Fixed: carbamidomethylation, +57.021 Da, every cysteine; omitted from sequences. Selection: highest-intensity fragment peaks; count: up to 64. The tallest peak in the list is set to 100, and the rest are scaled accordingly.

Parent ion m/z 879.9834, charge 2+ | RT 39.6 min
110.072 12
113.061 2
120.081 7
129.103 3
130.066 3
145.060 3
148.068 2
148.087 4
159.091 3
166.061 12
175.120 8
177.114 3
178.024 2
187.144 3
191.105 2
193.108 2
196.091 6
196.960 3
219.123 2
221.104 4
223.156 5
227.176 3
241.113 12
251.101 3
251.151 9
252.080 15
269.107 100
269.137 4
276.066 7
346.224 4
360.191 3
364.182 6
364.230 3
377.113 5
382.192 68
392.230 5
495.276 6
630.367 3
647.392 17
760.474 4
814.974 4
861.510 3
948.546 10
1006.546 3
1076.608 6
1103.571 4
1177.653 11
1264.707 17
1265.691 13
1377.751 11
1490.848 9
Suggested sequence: MHLLSTQSTIPYVLR
Confidence: 0.99
Calculated mass: 1757.9498 Da
Protein match: Fibrinogen gamma chain (fgg, A0A1S3RF10)
Location: 252-266
Species: Salmo salar
Residues whose order the peaks leave open: M1-H2, P11-L14
Annotation: 110.072 -> H immonium | 175.120 -> y1 | 223.156 -> internal-HL-CO | 227.176 -> internal-LL | 241.113 -> a2 | 251.151 -> internal-HL | 269.107 -> b2 | 360.191 -> internal-PYV | 364.182 -> b3-H2O | 382.192 -> b3 | 495.276 -> b4 | 630.367 -> y5-NH3 | 647.392 -> y5 | 760.474 -> y6 | 861.510 -> y7 | 948.546 -> y8 | 1076.608 -> y9 | 1177.653 -> y10 | 1264.707 -> y11 | 1377.751 -> y12 | 1490.848 -> y13

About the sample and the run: Source organism: Salmo salar. Sample details: material: blood serum. For digestion, trypsin was used. Fragmentation was carried out by HCD, with Q Exactive as the instrument.